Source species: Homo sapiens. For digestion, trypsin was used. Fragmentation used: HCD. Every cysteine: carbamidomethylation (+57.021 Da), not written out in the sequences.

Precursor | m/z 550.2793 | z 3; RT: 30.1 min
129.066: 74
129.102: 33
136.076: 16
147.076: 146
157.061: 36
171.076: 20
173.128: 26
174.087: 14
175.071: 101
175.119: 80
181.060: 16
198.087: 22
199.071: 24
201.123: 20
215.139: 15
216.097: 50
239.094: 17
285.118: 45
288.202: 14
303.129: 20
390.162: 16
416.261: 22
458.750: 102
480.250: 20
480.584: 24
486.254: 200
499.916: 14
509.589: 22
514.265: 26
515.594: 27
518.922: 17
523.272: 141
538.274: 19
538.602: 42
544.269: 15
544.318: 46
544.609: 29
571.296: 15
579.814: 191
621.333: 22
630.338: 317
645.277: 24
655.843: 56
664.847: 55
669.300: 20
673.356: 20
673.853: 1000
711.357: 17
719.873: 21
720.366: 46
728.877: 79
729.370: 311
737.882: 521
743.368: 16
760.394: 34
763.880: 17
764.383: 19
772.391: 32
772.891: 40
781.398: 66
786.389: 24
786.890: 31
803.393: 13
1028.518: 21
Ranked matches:
* SSQSTLERSEQQIR	0.99
Theoretical neutral mass: 1647.8176 Da; Error: -0.9 ppm; Intensity explained: 79%; Protein: Vascular endothelial growth factor D (VEGFD, O43915); Location: 32-45; Taxon: Homo sapiens
Annotation: a2 (147.08), b2-H2O (157.06), b2 (175.07), y1 (175.12), int(SQ-H2O) (198.09), int(TL) (215.14), int(SQ) (216.10), b3-H2O (285.12), y2 (288.20), b3 (303.13), b4 (390.16), y3 (416.26), y7^2+ (458.75), y8-H2O^2+ (514.27), y8^2+ (523.27), p-H2O^3+ (544.27), y4 (544.32), y9-NH3^2+ (571.30), y9^2+ (579.81), y10-H2O^2+ (621.33), y10^2+ (630.34), y11-H2O^2+ (664.85), y5 (673.36), y11^2+ (673.85), y12-H2O^2+ (728.88), y12-NH3^2+ (729.37), y12^2+ (737.88), y6-NH3 (743.37), y6 (760.39), y13-H2O^2+ (772.39), y13-NH3^2+ (772.89), y13^2+ (781.40), y8-NH3 (1028.52)